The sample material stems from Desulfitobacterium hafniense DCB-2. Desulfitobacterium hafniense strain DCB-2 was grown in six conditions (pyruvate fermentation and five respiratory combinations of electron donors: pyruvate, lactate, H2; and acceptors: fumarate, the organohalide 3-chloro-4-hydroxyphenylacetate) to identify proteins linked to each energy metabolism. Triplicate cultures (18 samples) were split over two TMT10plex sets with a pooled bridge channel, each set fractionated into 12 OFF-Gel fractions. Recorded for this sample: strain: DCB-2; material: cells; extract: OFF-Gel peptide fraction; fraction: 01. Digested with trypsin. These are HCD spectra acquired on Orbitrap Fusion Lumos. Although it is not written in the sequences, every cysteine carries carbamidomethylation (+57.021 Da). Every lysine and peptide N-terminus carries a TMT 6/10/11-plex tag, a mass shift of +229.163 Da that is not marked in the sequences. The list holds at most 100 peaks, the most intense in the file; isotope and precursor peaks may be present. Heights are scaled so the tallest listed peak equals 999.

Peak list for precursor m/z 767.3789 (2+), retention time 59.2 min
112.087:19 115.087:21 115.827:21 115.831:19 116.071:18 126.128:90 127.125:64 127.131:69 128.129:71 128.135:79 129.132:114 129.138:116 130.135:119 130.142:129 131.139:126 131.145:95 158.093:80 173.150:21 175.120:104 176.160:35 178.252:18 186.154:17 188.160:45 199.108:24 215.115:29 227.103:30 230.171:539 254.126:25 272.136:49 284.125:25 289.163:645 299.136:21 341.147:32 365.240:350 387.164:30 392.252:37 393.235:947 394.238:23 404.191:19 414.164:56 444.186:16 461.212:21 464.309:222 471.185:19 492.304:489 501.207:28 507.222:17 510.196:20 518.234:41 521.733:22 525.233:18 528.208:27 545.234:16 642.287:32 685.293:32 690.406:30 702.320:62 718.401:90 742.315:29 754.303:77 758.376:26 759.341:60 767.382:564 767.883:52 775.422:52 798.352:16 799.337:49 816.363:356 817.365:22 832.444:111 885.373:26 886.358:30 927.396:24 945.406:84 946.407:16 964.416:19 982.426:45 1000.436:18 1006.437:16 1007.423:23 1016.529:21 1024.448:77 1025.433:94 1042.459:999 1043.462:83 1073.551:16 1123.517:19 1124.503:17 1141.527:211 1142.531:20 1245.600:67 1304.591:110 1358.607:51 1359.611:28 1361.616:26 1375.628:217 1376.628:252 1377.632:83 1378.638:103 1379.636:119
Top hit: YVPEGGPSGGDGGR
Probability: 99%
Modifications: only the fixed ones | Calculated mass: 1532.7422 Da | Explained intensity: 84% | Bonds covered: 11 of 13 | Source protein: GTPase Obg (obg, B8FUR9) | Residues: 27-40 | Protein's organism: Desulfitobacterium hafniense | Measured neutral mass: 1532.743 Da | Residues whose order the peaks leave open: P7-S8
Peak assignments:
imm(R-NH3)	112.087
tag reporter	126.128
tag reporter	127.125
tag reporter	127.131
tag reporter	128.129
tag reporter	128.135
tag reporter	129.132
tag reporter	129.138
tag reporter	130.135
tag reporter	130.142
tag reporter	131.139
tag reporter	131.145
y1-NH3	158.093
y1	175.120
internal PE-CO	199.108
y2-NH3	215.115
internal PE	227.103
tag ion	230.171
y3-NH3	272.136
internal PEG	284.125
y3	289.163
internal GGPS	299.136
internal PEGG	341.147
a1	365.240
y4-NH3	387.164
b1	393.235
b1 M+1	394.238
y4	404.191
internal PSGGD	414.164
y5-NH3	444.186
y5	461.212
a2	464.309
internal PSGGDG	471.185
b2	492.304
y6-NH3	501.207
y6	518.234
y12++	521.733
internal PEGGPS	525.233
y8-NH3	685.293
a4	690.406
y8	702.320
b4	718.401
y9-NH3	742.315
parent-H2O++	758.376
y9	759.341
parent++	767.382
parent++ M+1	767.883
b5	775.422
y10-H2O	798.352
y10-NH3	799.337
y10	816.363
y10 M+1	817.365
b6	832.444
y11-H2O	927.396
y11	945.406
y11 M+1	946.407
b8	1016.529
y12-H2O	1024.448
y12-NH3	1025.433
y12	1042.459
y12 M+1	1043.462
b9	1073.551
y13-H2O	1123.517
y13-NH3	1124.503
y13	1141.527
y13 M+1	1142.531
b11	1245.600